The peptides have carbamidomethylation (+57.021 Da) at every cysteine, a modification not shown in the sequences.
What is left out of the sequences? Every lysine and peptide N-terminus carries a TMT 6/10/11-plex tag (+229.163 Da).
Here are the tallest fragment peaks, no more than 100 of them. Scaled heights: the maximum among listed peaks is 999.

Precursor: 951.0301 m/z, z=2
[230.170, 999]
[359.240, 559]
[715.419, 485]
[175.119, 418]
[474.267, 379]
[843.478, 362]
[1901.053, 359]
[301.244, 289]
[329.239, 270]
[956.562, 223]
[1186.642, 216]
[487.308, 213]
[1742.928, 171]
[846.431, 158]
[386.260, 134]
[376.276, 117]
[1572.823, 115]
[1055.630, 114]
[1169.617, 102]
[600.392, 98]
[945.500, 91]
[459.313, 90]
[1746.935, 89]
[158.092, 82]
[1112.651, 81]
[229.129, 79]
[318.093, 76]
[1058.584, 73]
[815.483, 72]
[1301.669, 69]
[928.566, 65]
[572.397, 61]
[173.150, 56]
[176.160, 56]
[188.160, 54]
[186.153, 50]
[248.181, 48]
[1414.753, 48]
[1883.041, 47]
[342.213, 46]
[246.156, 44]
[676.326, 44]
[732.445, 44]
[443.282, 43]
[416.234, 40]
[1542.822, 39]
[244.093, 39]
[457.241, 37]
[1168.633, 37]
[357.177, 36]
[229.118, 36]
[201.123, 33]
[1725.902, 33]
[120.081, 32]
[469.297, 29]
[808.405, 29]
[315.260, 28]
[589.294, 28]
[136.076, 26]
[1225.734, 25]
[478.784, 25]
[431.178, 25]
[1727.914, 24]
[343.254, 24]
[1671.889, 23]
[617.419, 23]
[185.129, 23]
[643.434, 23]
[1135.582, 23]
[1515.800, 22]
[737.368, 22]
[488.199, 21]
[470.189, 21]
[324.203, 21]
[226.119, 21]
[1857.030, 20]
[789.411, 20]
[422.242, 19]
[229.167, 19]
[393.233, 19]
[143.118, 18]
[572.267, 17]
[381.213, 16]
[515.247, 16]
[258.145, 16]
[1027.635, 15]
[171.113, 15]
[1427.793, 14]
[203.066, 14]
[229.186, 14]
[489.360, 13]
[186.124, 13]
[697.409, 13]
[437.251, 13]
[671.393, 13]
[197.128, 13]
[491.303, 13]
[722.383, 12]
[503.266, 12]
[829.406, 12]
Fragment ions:
175.119: y1+
246.156: y2+
359.240: y3+
474.267: y4+
589.294: y5+
676.326: y6+
789.411: y7+
846.431: y8+
945.500: y9+
1058.584: y10+
1186.642: y11+
1301.669: y12+
1414.753: y13+
1515.800: y14+
1572.823: y15+
329.239: b1+
386.260: b2+
487.308: b3+
600.392: b4+
715.419: b5+
843.478: b6+
956.562: b7+
1055.630: b8+
1112.651: b9+
1225.734: b10+
1427.793: b12+
1542.822: b13+
158.092: y1-NH3+
229.129: y2-NH3+
342.213: y3-NH3+
457.241: y4-NH3+
572.267: y5-NH3+
829.406: y8-NH3+
1168.633: y11-H2O+
1169.617: y11-NH3+
469.297: b3-H2O+
697.409: b5-H2O+
301.244: a1+
459.313: a3+
572.397: a4+
815.483: a6+
928.566: a7+
1027.635: a8+
1901.053: precursor+
143.118: int. GL-CO
171.113: int. GL
185.129: int. LA
201.123: int. LS
203.066: int. SD
229.118: int. LD
244.093: int. DQ
258.145: int. GLS
318.093: int. SDD
357.177: int. LDQ
431.178: int. LSDD
230.170: whole tag
What it could be:
  VGTLDQLVGLSDDLAR (confidence 99%)
PTMs: only the fixed ones
Chemical formula: C79[13C]4H142N21[15N]O28
Monoisotopic mass: 1900.0468 Da
Share of listed intensity explained: 83%
Cleavages seen: 15 of 15
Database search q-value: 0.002
Stretches of unproven order: none

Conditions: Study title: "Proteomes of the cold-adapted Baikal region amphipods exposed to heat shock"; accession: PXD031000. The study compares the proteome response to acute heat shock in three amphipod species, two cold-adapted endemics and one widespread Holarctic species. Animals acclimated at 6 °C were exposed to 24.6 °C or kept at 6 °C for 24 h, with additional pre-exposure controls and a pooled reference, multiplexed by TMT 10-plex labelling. Sample details: organism: Eulimnogammarus cyaneus; material: whole body; mixed conditions: heat shock (24.6 °C, 24 h), control 6 °C before and after exposition, pooled reference. The sample was digested using trypsin. The data come from Q Exactive. The software merged each recognised isotope cluster into one peak at charge 1.